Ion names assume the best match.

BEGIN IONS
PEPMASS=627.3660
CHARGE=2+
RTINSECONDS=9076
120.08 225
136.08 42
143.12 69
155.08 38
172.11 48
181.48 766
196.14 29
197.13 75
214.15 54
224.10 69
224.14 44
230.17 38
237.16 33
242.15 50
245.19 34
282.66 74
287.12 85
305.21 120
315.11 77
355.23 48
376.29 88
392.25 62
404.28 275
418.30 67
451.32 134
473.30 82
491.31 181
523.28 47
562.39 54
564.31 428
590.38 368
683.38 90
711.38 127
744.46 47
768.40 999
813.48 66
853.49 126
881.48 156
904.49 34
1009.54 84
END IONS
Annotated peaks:
245.19,y2 +LL
404.28,b1 +(tmtpro)-V
564.31,b2 +C(cam)
711.38,b3 +F
768.40,b4 +G
881.48,b5 +I
1009.54,b6 +Q
355.23,y3-H2O
376.29,a1
683.38,a3
853.49,a5
214.15,internal IQ-CO
242.15,internal IQ
120.08,F immonium
305.21,tag ion
Top candidate: (tmtpro)-VC(cam)FGIQLL
P(correct): 0.99
Modifications: a TMTpro tag on the N-terminus and carbamidomethylation on C2
Monoisotopic mass: 1252.7174 Da
Precursor mass error: +0.0 ppm
Intensity explained: 53%
Backbone bonds with an ion: 6 of 7
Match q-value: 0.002
Specificity: one end was not made by the enzyme
Residues whose order the peaks leave open: none

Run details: The study's record names Homo sapiens and Mus musculus. Recorded for this sample: run type: fraction series; material: hippocampus; tmt channels: wild type and Crbn knockout mice (4 each); fraction: 7. Protein digestion was performed with trypsin. The measurements used Orbitrap Eclipse as the mass spectrometer and HCD for fragmentation.